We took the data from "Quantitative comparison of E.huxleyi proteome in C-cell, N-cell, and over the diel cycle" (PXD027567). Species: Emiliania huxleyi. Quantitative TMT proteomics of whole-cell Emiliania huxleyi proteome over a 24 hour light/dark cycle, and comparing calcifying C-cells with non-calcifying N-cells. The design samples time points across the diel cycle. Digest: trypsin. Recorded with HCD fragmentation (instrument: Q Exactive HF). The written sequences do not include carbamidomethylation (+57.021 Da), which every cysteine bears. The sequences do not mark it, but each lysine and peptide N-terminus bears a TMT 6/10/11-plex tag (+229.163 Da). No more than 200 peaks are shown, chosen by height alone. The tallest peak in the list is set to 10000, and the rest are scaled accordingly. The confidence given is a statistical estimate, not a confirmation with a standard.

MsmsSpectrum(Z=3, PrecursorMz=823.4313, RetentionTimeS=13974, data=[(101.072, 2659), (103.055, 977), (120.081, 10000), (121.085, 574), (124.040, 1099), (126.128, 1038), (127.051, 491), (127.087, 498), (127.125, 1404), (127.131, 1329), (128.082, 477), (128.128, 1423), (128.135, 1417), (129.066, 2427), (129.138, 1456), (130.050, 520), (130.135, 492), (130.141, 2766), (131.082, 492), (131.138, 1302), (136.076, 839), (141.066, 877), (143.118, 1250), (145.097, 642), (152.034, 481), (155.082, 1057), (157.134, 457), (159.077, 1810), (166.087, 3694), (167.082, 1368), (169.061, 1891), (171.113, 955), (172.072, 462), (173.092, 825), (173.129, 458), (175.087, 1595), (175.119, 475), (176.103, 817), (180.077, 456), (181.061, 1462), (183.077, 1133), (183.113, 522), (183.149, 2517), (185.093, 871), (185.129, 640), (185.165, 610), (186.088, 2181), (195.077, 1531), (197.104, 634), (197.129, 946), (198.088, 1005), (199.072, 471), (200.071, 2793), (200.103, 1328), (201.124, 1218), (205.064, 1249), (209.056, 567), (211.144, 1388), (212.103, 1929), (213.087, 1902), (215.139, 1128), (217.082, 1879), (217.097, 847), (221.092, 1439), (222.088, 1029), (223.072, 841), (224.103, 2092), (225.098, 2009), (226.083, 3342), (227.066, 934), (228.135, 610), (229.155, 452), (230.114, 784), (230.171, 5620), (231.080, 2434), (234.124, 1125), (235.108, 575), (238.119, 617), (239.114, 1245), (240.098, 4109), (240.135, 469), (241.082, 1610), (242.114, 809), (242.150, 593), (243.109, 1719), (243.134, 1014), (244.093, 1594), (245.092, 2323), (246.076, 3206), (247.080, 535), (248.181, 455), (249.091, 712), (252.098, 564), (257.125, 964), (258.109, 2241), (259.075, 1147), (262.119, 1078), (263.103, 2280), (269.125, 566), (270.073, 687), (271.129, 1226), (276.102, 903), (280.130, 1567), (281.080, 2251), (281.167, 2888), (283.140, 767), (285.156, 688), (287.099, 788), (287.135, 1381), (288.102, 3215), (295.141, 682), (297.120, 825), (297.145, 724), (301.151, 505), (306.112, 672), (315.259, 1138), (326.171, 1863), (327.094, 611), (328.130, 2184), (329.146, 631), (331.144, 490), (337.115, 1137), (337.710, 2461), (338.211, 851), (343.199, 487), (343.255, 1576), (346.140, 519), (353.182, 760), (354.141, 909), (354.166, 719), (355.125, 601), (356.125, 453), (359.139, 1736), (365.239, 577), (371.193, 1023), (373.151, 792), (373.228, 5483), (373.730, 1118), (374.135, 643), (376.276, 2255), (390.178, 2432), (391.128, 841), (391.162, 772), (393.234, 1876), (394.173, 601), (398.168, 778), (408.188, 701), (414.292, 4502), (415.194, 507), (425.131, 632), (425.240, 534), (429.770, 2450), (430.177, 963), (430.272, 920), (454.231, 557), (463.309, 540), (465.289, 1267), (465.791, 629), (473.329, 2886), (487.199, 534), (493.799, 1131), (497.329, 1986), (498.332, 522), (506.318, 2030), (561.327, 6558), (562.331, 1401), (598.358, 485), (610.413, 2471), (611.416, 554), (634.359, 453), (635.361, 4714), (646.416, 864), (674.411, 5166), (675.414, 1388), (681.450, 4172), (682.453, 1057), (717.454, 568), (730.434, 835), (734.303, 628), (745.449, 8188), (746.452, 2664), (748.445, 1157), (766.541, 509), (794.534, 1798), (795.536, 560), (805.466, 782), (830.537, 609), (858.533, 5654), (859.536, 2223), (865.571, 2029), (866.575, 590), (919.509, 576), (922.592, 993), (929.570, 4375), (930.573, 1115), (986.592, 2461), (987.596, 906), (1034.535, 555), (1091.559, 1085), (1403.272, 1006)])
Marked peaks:
166.087 → y(1)
280.130 → y(2)
408.188 → y(3)
343.255 → b(1)
414.292 → b(2)
561.327 → b(3)
674.411 → b(4)
745.449 → b(5)
858.533 → b(6)
929.570 → b(7)
986.592 → b(8)
262.119 → y(2)-H2O
263.103 → y(2)-NH3
390.178 → y(3)-H2O
391.162 → y(3)-NH3
497.329 → b(3)-CH4SO
610.413 → b(4)-CH4SO
681.450 → b(5)-CH4SO
794.534 → b(6)-CH4SO
865.571 → b(7)-CH4SO
922.592 → b(8)-CH4SO
315.259 → a(1)
646.416 → a(4)
717.454 → a(5)
830.537 → a(6)
242.150 → internal-IAG
269.125 → internal-TGQ-H2O
276.102 → internal-AGM(+15.99)
283.140 → internal-TAQ-H2O
287.135 → internal-TGQ
288.102 → internal-GM(+15.99)T-H2O
301.151 → internal-TAQ
306.112 → internal-GM(+15.99)T
329.146 → internal-AQE
353.182 → internal-QEL-H2O
371.193 → internal-QEL
415.194 → internal-TGQQ
101.072 → imm Q
120.081 → imm F
230.171 → tag ion
126.128 → reporter
127.125 → reporter
127.131 → reporter
128.128 → reporter
128.135 → reporter
129.138 → reporter
130.135 → reporter
130.141 → reporter
131.138 → reporter
121.085 → imm F 13C
498.332 → b(3)-CH4SO 13C
562.331 → b(3) 13C
611.416 → b(4)-CH4SO 13C
675.414 → b(4) 13C
682.453 → b(5)-CH4SO 13C
746.452 → b(5) 13C
795.536 → b(6)-CH4SO 13C
859.536 → b(6) 13C
866.575 → b(7)-CH4SO 13C
930.573 → b(7) 13C
987.596 → b(8) 13C
Plausible peptides:
1. LAM(+15.99)LAIAGM(+15.99)TAQELVTGQQNF: 99%
Formula: C104[13C]4H179N26[15N]O34S2; Calculated mass: 2467.2654 Da; Mass error: +2.7 ppm; Share of listed intensity explained: 43%; Bond coverage: 11 of 20; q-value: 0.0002; Stretches of unproven order: M9-Q18
Probably mixed in: YIELGNDGLGLNFTPIDQM(+15.99)D, charge 3, m/z 824.07; its peaks: y(2) 281.080, b(2) 506.318, b(3) 635.361, y(6) 734.303, b(4) 748.445, b(5) 805.466, b(6) 919.509, b(7) 1034.535, b(8) 1091.559